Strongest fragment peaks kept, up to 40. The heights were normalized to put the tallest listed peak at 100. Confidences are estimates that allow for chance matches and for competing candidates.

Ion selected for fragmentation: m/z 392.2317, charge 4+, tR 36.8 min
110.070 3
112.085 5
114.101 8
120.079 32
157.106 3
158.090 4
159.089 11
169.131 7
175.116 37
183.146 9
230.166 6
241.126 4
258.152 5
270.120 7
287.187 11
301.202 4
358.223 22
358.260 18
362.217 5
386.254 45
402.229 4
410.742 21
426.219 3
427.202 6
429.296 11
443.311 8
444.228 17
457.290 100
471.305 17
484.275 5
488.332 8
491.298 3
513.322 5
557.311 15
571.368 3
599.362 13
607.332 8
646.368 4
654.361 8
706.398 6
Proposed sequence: (+229.16)-AGLQFPVGRVHR (99%)
Precursor mass error: -11.2 ppm
Matched intensity: 41%
Precursor neutral mass: 1564.898 Da
Residues the ladder does not order: V7-H11
Ion assignments:
immonium H	110.070
immonium R-NH3	112.085
immonium F	120.079
y1-H2O	157.106
y1-NH3	158.090
y1	175.116
tag ion	230.166
b1	301.202
b2	358.223
y6²⁺	362.217
y7-NH3²⁺	402.229
y7²⁺	410.742
a3	443.311
b3	471.305
y8²⁺	484.275
a4	571.368
b4	599.362
y5-NH3	607.332
int. PVGRVH	646.368
y6-NH3	706.398

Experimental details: Sample source (organism): Mus musculus. Sample details: run type: fraction series; material: striatum; mixed conditions: vehicle + L-dopa and sitagliptin + L-dopa; fraction: fraction 01. Digested with trypsin. Mass spectrometer Orbitrap Exploris 240, fragmentation HCD.